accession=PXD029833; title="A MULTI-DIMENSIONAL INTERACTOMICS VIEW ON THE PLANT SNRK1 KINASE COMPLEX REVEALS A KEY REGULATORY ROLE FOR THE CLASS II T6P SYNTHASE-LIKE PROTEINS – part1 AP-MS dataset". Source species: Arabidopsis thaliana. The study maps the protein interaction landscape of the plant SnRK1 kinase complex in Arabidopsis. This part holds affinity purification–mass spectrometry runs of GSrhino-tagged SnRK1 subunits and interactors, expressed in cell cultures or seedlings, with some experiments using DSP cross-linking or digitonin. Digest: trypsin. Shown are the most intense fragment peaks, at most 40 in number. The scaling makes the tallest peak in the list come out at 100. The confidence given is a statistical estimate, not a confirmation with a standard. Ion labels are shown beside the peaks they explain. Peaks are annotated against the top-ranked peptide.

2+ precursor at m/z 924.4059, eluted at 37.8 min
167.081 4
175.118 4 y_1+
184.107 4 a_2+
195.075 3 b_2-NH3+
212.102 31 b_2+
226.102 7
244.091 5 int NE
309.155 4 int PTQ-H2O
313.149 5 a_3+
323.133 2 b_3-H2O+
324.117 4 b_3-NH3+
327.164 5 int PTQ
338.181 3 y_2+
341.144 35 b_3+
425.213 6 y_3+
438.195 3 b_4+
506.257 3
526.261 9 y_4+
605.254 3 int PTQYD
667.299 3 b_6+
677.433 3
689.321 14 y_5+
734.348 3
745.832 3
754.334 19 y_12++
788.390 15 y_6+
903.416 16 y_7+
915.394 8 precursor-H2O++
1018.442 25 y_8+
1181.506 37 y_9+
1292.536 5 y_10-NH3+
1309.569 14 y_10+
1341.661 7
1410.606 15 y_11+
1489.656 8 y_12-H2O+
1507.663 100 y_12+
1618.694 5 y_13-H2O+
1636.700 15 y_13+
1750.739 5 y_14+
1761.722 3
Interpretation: PNEPTQYDDVYTSYR, confident
PTMs: none
Mass error: -2.0 ppm
Intensity explained: 93%
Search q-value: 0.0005
Neutral mass: 1846.797 Da